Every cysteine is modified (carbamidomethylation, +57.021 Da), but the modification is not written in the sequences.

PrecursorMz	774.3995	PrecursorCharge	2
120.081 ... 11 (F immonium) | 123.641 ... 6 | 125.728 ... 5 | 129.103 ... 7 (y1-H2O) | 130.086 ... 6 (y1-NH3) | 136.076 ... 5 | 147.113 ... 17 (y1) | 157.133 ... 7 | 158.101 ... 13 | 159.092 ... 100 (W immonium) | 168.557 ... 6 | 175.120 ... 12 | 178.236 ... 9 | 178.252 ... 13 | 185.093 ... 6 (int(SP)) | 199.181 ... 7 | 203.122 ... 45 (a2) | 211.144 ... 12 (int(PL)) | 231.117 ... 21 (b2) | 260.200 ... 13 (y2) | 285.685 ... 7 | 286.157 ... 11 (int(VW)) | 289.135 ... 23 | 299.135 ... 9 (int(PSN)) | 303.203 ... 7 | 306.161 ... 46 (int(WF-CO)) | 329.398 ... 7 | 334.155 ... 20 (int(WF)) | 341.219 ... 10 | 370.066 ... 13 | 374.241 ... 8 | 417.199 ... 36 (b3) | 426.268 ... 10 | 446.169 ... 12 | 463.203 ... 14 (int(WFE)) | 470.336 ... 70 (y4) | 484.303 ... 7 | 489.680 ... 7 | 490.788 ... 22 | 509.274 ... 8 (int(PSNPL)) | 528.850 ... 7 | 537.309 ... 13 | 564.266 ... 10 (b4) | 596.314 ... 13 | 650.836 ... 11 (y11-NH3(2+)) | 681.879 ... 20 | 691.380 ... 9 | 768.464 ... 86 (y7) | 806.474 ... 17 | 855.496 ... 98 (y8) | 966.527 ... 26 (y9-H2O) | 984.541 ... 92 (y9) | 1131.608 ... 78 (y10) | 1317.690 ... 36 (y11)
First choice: MVWFESPSNPLLK
P(correct): 99%
Modified residues: none
Monoisotopic mass: 1546.7854 Da
Precursor error: -0.6 ppm
Measured neutral mass: 1546.784 Da
Residues whose order the peaks leave open: M1-V2, P7-N9, P10-L11

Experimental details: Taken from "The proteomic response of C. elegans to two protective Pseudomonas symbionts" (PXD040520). The sample derives from Caenorhabditis elegans. The sample: material: whole body; genotype: wild type; treatment: Pseudomonas lurida MYb11; time: 12 h post L4 (young adult); medium: peptone-free medium plates. The enzyme used for digestion was trypsin. Mass spectrometer: Orbitrap Fusion Lumos. Fragmentation method: HCD.